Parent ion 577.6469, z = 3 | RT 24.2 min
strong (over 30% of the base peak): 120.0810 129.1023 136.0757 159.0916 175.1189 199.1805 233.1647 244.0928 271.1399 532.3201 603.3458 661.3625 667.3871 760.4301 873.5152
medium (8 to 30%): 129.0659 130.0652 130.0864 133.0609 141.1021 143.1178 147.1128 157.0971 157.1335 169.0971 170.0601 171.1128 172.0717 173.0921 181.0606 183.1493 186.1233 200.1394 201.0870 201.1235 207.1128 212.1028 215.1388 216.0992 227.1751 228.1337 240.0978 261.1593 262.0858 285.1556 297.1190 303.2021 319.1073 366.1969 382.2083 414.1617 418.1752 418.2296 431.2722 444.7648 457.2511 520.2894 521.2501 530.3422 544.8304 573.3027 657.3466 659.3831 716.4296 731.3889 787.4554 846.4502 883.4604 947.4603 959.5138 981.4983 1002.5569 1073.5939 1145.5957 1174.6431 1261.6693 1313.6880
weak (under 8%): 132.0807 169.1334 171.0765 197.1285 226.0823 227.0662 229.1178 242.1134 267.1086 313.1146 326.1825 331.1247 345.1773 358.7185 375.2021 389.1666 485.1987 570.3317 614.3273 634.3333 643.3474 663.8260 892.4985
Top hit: LIDQSTAEIVETAK(cam)R
Probability: 0.75
Ions assigned:
mz,ion
175.12,y1
431.27,y3
532.32,y4
661.36,y5
760.43,y6
873.52,y7
1002.56,y8
1073.59,y9
1174.64,y10
1261.67,y11
227.18,b2
643.35,y5-H2O
199.18,a2
313.11,DQS-H2O internal
331.12,DQS internal
389.17,STAE internal

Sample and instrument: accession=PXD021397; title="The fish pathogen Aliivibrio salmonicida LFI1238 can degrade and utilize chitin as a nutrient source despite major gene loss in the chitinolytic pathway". The analysed material came from Aliivibrio salmonicida LFI1238. Experimental condition: strain: LFI1238; medium: minimal medium with 1% beta-chitin as sole carbon source; time: mid-exponential phase. Cleaved with trypsin. The instrument was Q Exactive, and the fragmentation method was HCD.